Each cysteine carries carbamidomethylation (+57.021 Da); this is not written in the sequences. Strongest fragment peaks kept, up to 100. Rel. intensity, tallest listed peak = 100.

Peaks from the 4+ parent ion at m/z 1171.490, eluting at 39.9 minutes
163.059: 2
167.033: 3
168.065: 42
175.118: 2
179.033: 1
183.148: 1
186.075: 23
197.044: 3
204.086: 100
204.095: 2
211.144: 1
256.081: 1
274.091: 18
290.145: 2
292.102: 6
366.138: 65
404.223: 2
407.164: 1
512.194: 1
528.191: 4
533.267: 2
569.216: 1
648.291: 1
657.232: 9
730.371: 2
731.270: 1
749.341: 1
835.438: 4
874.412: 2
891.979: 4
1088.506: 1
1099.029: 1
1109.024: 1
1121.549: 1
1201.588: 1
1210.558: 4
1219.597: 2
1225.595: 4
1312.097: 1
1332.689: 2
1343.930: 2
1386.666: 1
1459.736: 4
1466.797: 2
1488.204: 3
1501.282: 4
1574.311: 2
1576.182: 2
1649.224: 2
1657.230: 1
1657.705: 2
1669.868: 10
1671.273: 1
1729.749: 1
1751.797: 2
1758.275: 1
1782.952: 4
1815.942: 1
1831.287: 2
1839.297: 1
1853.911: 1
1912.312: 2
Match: no reliable match
Neutral mass: 4681.931 Da

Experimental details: Enzyme used for proteolysis: trypsin. Fragmented by HCD.